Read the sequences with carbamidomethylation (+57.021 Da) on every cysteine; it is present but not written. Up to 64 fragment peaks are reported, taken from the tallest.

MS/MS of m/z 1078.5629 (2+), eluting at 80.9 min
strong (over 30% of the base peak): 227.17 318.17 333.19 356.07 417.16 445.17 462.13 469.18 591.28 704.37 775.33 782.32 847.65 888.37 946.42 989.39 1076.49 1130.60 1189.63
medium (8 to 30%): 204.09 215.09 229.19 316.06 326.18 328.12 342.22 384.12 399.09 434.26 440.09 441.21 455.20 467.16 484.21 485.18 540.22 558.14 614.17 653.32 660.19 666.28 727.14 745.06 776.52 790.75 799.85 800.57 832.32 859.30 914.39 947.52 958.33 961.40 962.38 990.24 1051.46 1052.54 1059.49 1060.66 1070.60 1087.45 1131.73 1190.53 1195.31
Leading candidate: [Gln->pyro-Glu]-QFWLPEEIALNGDLLTWK [confident, 99%]
Modified residues: cyclisation to pyroglutamate on the N-terminus; Elemental formula: C104H150N22O28; Intensity explained: 29%; Measured neutral mass: 2155.111 Da
Interpreted peaks: 333.19 -> y2, 417.16 -> a3, 434.26 -> y3, 445.17 -> b3, 540.22 -> b4-H2O, 558.14 -> b4, 775.33 -> y6, 776.52 -> y6 isotope, 799.85 -> y14++, 832.32 -> y7, 946.42 -> y8, 947.52 -> y8 isotope, 1059.49 -> y9, 1130.60 -> y10, 1131.73 -> y10 isotope

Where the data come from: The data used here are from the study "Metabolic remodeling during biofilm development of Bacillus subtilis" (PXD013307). Species: Bacillus subtilis subsp. subtilis NCIB 3610 = ATCC 6051 = DSM 10. Experimental condition: strain: NCIB 3610; material: pellicle biofilm cells; time: 28 h. Digestion protease: trypsin. Dissociation method: HCD. The fragment scans are low resolution (about ±0.5 m/z).